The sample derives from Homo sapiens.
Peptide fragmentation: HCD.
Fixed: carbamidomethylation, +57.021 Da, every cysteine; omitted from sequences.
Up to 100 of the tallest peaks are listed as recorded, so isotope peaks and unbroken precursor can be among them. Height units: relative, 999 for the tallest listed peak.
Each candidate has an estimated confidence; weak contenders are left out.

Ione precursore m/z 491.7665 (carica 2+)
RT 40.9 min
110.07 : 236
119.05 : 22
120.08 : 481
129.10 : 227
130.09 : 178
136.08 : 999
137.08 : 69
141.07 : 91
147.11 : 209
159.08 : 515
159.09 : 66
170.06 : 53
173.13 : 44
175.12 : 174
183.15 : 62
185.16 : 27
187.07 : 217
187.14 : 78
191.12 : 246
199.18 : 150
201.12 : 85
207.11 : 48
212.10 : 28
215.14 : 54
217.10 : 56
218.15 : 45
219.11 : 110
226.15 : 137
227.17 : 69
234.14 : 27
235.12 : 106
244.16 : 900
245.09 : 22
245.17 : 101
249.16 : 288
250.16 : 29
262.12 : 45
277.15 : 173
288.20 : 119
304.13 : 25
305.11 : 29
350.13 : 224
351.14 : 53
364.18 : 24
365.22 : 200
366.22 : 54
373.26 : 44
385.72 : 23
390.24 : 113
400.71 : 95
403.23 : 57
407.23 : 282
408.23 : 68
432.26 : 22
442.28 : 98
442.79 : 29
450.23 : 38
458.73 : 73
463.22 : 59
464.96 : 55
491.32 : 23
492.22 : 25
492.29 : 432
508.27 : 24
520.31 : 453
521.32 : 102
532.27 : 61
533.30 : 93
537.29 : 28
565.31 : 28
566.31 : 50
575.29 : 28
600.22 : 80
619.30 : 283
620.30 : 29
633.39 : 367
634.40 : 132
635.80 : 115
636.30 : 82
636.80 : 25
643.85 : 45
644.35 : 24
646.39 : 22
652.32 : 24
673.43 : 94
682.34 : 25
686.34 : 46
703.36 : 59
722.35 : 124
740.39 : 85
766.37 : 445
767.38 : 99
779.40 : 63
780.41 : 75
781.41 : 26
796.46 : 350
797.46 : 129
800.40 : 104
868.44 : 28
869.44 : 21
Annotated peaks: y1 +K = 147.11, y2 +P = 244.16, y3 +Y = 407.23, y4 +L = 520.31, y5 +I = 633.39, y6 +Y = 796.46, b2 +DA = 187.07, b3 +Y = 350.13, b4 +I = 463.22, y1-H2O = 129.10, y1-NH3 = 130.09, y2-H2O = 226.15, a2 = 159.08, int IL-CO = 199.18, int IL = 227.17, int YI-CO = 249.16, int YI = 277.15, int YIL = 390.24, immonium Y = 136.08, immonium Y iso1 = 137.08, y2 iso1 = 245.17, int YI-CO iso1 = 250.16, b3 iso1 = 351.14, y3 iso1 = 408.23, y4 iso1 = 521.32, y5 iso1 = 634.40, y6 iso1 = 797.46
Peptide call: DAYILYPK, 0.99
Modified residues: none | Elemental formula: C48H71N9O13 | Theoretical neutral mass: 981.5171 Da | Precursor error: +1.3 ppm | Bond coverage: 6 of 7 | Protein match: Interleukin-1 receptor type 1 (IL1R1, P14778) | Precursor neutral mass: 981.518 Da | Residues the ladder does not order: D1-A2